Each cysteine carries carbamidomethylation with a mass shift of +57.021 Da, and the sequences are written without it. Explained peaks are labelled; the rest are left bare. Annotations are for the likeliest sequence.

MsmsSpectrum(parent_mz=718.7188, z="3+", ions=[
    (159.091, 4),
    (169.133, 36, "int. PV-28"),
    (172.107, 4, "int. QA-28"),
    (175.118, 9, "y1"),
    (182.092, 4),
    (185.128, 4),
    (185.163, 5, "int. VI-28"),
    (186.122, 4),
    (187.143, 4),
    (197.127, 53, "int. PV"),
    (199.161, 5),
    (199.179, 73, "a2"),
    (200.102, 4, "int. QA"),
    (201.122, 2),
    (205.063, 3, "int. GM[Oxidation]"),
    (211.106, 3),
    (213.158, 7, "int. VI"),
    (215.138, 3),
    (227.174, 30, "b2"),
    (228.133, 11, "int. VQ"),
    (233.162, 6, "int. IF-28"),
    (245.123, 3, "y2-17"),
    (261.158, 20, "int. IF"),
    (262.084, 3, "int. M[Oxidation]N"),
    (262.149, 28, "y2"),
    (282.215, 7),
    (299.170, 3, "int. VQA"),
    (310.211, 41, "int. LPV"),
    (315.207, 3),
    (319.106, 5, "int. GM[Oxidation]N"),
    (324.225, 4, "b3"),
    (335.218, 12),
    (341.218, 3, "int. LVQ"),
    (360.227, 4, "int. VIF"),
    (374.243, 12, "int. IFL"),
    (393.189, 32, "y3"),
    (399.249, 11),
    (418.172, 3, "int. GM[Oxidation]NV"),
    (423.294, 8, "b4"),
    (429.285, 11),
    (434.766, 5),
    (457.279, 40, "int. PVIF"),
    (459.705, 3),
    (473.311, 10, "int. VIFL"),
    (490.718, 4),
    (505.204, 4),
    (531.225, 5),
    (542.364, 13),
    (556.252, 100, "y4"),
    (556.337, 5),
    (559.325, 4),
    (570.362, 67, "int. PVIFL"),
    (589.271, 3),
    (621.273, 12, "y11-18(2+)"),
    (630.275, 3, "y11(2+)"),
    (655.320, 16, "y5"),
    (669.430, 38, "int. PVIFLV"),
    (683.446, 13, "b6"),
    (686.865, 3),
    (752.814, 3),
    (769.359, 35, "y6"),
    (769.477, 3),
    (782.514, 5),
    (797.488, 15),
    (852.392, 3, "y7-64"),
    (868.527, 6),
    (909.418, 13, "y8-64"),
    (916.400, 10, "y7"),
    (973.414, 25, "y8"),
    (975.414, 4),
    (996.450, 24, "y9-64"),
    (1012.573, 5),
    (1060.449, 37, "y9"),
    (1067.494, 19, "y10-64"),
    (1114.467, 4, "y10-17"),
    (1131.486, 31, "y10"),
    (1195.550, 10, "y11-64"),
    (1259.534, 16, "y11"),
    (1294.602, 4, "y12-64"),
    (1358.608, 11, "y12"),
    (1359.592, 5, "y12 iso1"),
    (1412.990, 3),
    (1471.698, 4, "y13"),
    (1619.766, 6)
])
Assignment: LLPVIFLVQASGM[Oxidation]NVYMSR
Confidence in the match: 99%
Chemical formula: C98H160N24O26S2 | Precursor neutral mass: 2153.135 Da

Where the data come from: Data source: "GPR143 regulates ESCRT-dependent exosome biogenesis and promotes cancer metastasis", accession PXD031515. The sample comes from Homo sapiens. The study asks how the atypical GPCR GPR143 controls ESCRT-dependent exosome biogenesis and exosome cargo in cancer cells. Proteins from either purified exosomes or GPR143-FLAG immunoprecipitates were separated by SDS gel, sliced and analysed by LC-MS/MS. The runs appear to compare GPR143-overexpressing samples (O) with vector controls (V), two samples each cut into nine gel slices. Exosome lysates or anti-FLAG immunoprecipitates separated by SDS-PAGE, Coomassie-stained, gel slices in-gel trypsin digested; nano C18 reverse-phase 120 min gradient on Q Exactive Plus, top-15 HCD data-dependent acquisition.